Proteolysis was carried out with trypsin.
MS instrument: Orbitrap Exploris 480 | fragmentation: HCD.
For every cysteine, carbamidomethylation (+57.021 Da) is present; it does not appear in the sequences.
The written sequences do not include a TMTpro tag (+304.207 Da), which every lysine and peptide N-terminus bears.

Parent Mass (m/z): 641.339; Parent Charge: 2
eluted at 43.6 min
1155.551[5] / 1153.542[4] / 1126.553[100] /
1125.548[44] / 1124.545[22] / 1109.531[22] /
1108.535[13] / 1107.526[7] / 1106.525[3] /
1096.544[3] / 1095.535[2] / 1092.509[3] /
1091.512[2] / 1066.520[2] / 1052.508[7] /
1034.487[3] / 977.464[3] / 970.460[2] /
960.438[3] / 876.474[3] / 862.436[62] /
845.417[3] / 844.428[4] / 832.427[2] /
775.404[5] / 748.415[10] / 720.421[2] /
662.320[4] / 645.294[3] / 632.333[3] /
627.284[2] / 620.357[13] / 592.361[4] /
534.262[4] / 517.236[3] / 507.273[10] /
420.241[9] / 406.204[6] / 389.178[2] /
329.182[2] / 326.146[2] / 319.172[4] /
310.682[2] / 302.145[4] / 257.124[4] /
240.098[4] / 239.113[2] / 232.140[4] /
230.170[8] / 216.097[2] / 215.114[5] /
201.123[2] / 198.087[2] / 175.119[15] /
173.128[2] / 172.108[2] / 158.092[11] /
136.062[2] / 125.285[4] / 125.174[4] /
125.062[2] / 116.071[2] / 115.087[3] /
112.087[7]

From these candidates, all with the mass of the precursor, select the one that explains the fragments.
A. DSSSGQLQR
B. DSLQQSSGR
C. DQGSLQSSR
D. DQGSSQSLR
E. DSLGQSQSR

Answer B: DSLQQSSGR. b and y ions matched: 5 for A, 13 for B, 3 for C, 3 for D and 7 for E.

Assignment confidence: 99%
Matched peaks: y1+ = 175.119, y2+ = 232.140, y3+ = 319.172, y4+ = 406.204, y5+ = 534.262, y6+ = 662.320, y7+ = 775.404, y8+ = 862.436, b1+ = 420.241, b2+ = 507.273, b3+ = 620.357, b4+ = 748.415, b5+ = 876.474, y1-NH3+ = 158.092, y2-NH3+ = 215.114, y3-NH3+ = 302.145, y4-NH3+ = 389.178, y5-NH3+ = 517.236, y6-NH3+ = 645.294, y8-H2O+ = 844.428, y8-NH3+ = 845.417, a3+ = 592.361, a4+ = 720.421, prec-H2O++ = 632.333, internal-SLQ = 329.182, immonium R-NH3 = 112.087